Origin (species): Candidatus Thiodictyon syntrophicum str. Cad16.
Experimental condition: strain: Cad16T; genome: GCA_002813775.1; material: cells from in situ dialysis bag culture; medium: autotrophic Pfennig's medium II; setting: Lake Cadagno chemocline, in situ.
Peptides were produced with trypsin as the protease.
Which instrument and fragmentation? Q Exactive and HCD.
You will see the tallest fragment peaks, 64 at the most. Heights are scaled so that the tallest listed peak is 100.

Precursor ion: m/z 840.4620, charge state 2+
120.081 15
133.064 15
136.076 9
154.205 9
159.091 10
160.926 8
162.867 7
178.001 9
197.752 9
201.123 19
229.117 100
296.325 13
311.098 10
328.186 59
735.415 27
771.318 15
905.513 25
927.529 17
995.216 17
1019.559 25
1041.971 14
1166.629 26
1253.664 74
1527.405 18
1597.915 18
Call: VEVVSFNGLLVNYAR
Reliability: confident, 99%
Modified residues: none | Theoretical neutral mass: 1678.9043 Da | Explained intensity: 67% | Source protein: Phosphopantetheine adenylyltransferase (coaD, A0A2K8UBI3) | Position in protein: 64-78 | Protein's organism: Candidatus Thiodictyon | Precursor neutral mass: 1678.909 Da
Explained peaks:
* 229.117 = b2
* 1253.664 = y11
* 328.186 = b3
* 735.415 = y6
* 1166.629 = y10
* 905.513 = y8
* 1019.559 = y9
* 201.123 = a2
* 120.081 = imm(F)
* 136.076 = imm(Y)